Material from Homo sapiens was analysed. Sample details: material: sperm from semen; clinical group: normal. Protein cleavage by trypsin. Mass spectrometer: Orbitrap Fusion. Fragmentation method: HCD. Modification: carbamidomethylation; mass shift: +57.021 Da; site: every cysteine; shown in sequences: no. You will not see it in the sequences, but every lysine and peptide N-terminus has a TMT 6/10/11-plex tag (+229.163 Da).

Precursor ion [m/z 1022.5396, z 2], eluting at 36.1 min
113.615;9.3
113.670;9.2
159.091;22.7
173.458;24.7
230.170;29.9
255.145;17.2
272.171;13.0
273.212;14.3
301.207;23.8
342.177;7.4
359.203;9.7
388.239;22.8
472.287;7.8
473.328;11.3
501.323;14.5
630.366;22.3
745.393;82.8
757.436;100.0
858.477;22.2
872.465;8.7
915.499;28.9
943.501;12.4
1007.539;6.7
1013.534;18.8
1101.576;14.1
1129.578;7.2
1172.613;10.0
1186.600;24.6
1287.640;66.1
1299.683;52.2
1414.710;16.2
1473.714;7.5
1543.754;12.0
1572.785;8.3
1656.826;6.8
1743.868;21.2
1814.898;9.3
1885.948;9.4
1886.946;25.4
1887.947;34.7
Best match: ASLEDLGWADWVLSPR, 99%
Chemical formula: C91[13C]4H143N22[15N]O27 | Calculated mass: 2043.0628 Da | Mass error: +0.9 ppm | Share of listed intensity explained: 85% | Bonds covered: 14 of 15 | Source protein: Growth/differentiation factor 15 (GDF15, Q99988) | Organism: Homo sapiens | Observed mass: 2043.065 Da | Order not fixed by the main ion series: P15-R16
Explained peaks: y2 +PR = 272.17; y3 +S = 359.20; y4 +L = 472.29; y6 +WV = 757.44; y7 +D = 872.47; y8 +A = 943.50; y9 +W = 1129.58; y10 +G = 1186.60; y11 +L = 1299.68; y12 +D = 1414.71; y13 +E = 1543.75; y14 +L = 1656.83; y15 +S = 1743.87; b1 +A = 301.21; b2 +S = 388.24; b3 +L = 501.32; b4 +E = 630.37; b5 +D = 745.39; b6 +L = 858.48; b7 +G = 915.50; b8 +W = 1101.58; b9 +A = 1172.61; b10 +D = 1287.64; b11 +W = 1473.71; b12 +V = 1572.79; y2-NH3 = 255.15; y3-NH3 = 342.18; a1 = 273.21; a3 = 473.33; parent-H2O²⁺ = 1013.53; imm. W = 159.09; cleaved tag = 230.17